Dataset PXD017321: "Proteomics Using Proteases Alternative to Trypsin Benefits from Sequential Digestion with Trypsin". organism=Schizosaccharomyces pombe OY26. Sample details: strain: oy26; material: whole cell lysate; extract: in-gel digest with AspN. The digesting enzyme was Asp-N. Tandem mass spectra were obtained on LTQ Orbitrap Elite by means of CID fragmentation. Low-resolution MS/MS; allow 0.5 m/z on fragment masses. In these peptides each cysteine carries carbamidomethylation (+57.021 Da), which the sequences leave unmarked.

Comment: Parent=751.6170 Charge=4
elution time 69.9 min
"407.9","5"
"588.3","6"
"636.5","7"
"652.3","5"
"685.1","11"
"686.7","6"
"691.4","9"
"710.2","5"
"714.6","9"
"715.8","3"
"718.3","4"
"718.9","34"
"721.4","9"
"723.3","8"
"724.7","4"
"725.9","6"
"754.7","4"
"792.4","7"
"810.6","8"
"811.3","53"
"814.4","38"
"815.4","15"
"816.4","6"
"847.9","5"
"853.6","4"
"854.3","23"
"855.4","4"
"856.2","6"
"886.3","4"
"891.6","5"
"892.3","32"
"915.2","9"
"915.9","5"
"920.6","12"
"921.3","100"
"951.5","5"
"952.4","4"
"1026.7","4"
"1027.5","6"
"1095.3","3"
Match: DQSNEGIAHVSRPISSVQFHPEARGGPM
Confidence: 90%
Close rivals: nothing close
Elemental formula: C127H199N41O42S
Precursor error: -0.9 ppm
Share of listed intensity explained: 27%
Bonds covered: 7 of 27
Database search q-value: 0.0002
Species: Schizosaccharomyces pombe
Residues the ladder does not order: D1-S3, E5-A8, V10-F19, P21-E22, A23-M28
Labelled peaks:
mz,ion
588.3,y6
685.1,b19+++ or y19+++
814.4,y8
854.3,y24+++
892.3,y25+++
915.2,y26-H2O+++ or y26-NH3+++
951.5,y9
1026.7,y19++
1095.3,y20++